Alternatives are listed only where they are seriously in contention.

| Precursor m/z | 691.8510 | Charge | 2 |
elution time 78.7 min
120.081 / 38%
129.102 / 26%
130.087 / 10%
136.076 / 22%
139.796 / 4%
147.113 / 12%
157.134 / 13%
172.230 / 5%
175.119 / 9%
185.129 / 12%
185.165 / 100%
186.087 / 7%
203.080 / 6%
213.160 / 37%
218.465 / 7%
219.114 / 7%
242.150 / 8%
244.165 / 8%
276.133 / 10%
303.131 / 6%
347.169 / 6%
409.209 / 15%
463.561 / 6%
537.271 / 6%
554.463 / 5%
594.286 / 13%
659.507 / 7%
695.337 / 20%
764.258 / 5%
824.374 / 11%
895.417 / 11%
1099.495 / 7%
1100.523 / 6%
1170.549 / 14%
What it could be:
1) VIAGFAETGQFDK [99%]
Formula: C63H95N15O20; Mass error: -0.2 ppm; Bonds covered: 9 of 12; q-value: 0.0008
Ion assignments:
* 120.081 = Imm-F
* 129.102 = y1-H2O
* 130.087 = y1-NH3
* 147.113 = y1
* 157.134 = internal-IA-CO
* 185.129 = internal-IA
* 185.165 = a2
* 186.087 = internal-GQ
* 213.160 = b2
* 219.114 = internal-FA
* 242.150 = internal-IAG
* 276.133 = internal-QF
* 347.169 = internal-AGFA
* 409.209 = y3
* 537.271 = y4
* 594.286 = y5
* 695.337 = y6
* 824.374 = y7
* 895.417 = y8
* 1099.495 = y10
* 1170.549 = y11

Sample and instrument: The sample was sourced from Aspergillus fumigatus CEA10. Sample details: strain: CEA10; extract: SDS buffer extract. Digestion was done with trypsin. Source instrument: Q Exactive HF.